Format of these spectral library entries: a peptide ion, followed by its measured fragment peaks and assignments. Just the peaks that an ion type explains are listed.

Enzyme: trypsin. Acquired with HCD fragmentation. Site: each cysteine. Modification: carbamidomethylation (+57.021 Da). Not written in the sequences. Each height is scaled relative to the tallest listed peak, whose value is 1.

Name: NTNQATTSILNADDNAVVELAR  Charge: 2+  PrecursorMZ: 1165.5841
175.119|0.168 = y1
216.098|0.235 = b2
243.109|0.139 = int(NQ)
246.156|0.115 = y2
314.145|0.070 = int(NQA)
330.141|0.063 = b3
359.241|0.197 = y3
415.193|0.067 = int(TNQA)
440.189|0.044 = b4-H2O
441.173|0.081 = b4-NH3
458.200|0.214 = b4
488.283|0.239 = y4
512.210|0.113 = b5-NH3
529.236|0.237 = b5
587.352|0.266 = y5
612.273|0.060 = b6-H2O
613.262|0.067 = b6-NH3
630.278|0.074 = b6
686.418|0.116 = y6
713.326|0.045 = b7-H2O
714.311|0.078 = b7-NH3
757.458|0.085 = y7
800.358|0.064 = b8-H2O
871.499|0.389 = y8
913.433|0.072 = b9-H2O
986.523|0.254 = y9
1101.555|0.332 = y10
1172.591|0.316 = y11
1269.597|0.078 = y12-NH3
1286.631|0.730 = y12
1382.693|0.061 = y13-NH3
1399.719|1.000 = y13
1512.800|0.283 = y14
1513.808|0.295 = y14 M+1
1599.835|0.484 = y15
1700.882|0.363 = y16
1701.886|0.434 = y16 M+1
1801.931|0.365 = y17
1802.937|0.467 = y17 M+1
1855.953|0.048 = y18-NH3
1872.971|0.196 = y18
1873.966|0.287 = y18 M+1
Certainty: 99%

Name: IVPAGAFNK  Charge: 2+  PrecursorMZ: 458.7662
141.102|0.246 = int(PA-CO)
147.112|0.125 = y1
169.097|0.208 = int(PA)
185.165|0.842 = a2
200.102|0.041 = int(AGA)
213.159|0.232 = b2
226.118|0.297 = int(PAG)
243.145|0.015 = y2-H2O
244.129|0.075 = y2-NH3
261.155|0.195 = y2
262.118|0.049 = int(FN)
297.155|0.329 = int(PAGA)
344.176|0.019 = y7-NH3²⁺
347.171|0.024 = int(AGAF)
352.689|0.765 = y7²⁺
408.222|0.200 = y3
479.260|0.063 = y4
519.257|0.014 = y5-NH3
536.282|0.569 = y5
558.267|0.066 = int(PAGAFN)
590.295|0.020 = y6-NH3
607.319|0.684 = y6
687.344|0.081 = y7-NH3
704.370|1.000 = y7
Certainty: 99%

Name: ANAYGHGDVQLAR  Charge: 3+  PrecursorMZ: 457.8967
158.092|0.190 = a2
167.093|0.163 = int(GH-CO)
169.060|0.226 = b2-NH3
175.118|0.323 = y1
186.087|0.429 = b2
195.088|0.312 = int(GH)
229.130|0.029 = a3
240.097|0.033 = b3-NH3
246.155|0.167 = y2
257.124|0.043 = b3
310.113|0.040 = int(HGD)
358.150|0.079 = int(YGH)
359.239|0.330 = y3
367.136|0.088 = int(GHGD)
429.187|0.030 = int(AYGH)
448.240|0.531 = y8²⁺
470.270|0.148 = y4-NH3
476.750|0.284 = y9²⁺
487.297|0.188 = y4
549.279|0.071 = y10-H2O²⁺
558.283|0.147 = y10²⁺
584.799|0.043 = y11-H2O²⁺
586.366|0.384 = y5
593.800|0.131 = y11²⁺
594.304|0.167 = y11²⁺ M+1
701.392|0.188 = y6
741.392|0.083 = y7-NH3
758.413|1.000 = y7
769.293|0.128 = b8-NH3
952.496|0.267 = y9
1115.560|0.044 = y10
Certainty: 99%

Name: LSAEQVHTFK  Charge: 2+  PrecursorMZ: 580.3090
147.113|0.332 = y1
159.076|0.221 = int(SA)
173.092|0.109 = int(AE-CO)
173.128|0.625 = a2
183.113|0.612 = b2-H2O
201.087|0.197 = int(AE)
201.123|0.536 = b2
221.127|0.076 = int(TF-CO)
239.113|0.303 = int(HT)
249.123|0.065 = int(TF)
254.149|0.526 = b3-H2O
258.108|0.089 = int(EQ)
288.118|0.074 = int(SAE)
294.181|0.317 = y2
329.145|0.231 = int(AEQ)
386.181|0.079 = int(HTF)
395.229|0.508 = y3
416.180|0.069 = int(SAEQ)
428.212|0.070 = int(AEQV)
435.727|0.205 = y7-H2O²⁺
436.228|0.221 = y7-H2O²⁺ M+1
444.734|0.088 = y7²⁺
480.249|0.234 = y8²⁺
494.238|0.071 = int(EQVH)
514.279|0.405 = y4-H2O
514.764|0.098 = y9-H2O²⁺
523.770|0.489 = y9²⁺
532.288|0.851 = y4
613.344|0.076 = y5-H2O
631.354|0.597 = y5
741.402|0.081 = y6-H2O
742.387|0.283 = y6-NH3
759.414|0.653 = y6
870.451|0.179 = y7-H2O
888.457|0.662 = y7
941.481|0.202 = y8-H2O
959.494|0.921 = y8
1028.517|0.247 = y9-H2O
1046.525|1.000 = y9
Certainty: 99%